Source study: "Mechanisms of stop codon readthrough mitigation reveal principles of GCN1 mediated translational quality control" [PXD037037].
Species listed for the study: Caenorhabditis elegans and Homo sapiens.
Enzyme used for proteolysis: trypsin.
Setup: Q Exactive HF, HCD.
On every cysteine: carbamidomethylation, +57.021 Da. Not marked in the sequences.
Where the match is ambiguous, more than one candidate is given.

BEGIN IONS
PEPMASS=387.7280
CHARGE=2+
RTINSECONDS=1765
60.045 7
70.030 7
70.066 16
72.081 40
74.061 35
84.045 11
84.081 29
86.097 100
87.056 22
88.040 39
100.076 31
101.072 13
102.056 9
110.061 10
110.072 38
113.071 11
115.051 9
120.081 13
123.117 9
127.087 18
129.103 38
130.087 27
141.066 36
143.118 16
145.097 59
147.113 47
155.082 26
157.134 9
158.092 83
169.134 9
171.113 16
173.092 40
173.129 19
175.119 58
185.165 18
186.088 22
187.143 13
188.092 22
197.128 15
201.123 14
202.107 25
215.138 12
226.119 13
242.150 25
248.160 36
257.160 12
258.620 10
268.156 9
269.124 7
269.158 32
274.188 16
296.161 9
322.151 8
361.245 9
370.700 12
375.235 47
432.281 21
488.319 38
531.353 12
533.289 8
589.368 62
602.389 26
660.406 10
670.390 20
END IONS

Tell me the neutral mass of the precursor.
Multiplying (m/z − 1.00728) by 2 gives a neutral mass of 773.441 Da.

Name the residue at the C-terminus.
Arginine, R.

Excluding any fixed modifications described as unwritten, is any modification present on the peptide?
None.

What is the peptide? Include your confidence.
NATLTVR, high

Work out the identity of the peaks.
ion	m/z
imm V	72.081
imm T	74.061
imm L/I	86.097
a1	87.056
a2	158.092
y1	175.119
b2	186.088
y2-NH3	257.160
b3-H2O	269.124
y2	274.188
y3	375.235
y4	488.319
y5	589.368
y6	660.406

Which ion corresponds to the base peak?
Assignment for m/z 86.097: imm L/I, i.e. the immonium ion of leucine or isoleucine.